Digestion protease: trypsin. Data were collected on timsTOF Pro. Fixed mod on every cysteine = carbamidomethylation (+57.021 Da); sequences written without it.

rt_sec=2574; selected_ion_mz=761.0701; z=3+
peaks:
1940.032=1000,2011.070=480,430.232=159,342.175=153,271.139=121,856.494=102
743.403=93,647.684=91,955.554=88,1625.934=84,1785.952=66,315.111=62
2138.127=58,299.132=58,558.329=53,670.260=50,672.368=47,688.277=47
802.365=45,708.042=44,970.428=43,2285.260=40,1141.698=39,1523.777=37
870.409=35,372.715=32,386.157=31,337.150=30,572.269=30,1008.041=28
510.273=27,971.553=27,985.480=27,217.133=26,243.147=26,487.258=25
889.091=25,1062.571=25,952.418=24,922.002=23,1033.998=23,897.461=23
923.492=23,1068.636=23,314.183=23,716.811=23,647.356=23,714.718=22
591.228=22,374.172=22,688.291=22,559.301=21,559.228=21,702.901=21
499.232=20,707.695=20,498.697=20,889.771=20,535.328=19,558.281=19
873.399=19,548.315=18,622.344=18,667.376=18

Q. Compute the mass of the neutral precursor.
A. The value is 2280.188 Da, the product of (m/z − 1.00728) and 3.

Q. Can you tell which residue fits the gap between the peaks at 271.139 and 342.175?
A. gap=71.036; residue=alanine (A); residue mass=71.037

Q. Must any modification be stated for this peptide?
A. The answer is no.

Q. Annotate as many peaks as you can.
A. {"y4": 430.232, "y5": 558.329, "y6": 672.368, "y7": 743.403, "y8": 856.494, "y9": 955.554, "y10": 1068.636, "y15": 1625.934, "y16": 1785.952, "y17^2+": 922.002, "y18": 1940.032, "y19": 2011.070, "b3": 271.139, "b4": 342.175, "a3": 243.147, "a4": 314.183, "int. PGC": 315.111, "int. PFE": 374.172, "int. PFEI": 487.258, "int. PGCPFE": 688.277}

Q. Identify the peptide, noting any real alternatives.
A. AAQAPGCPFEIALVLANKPDAK (prob. 0.99)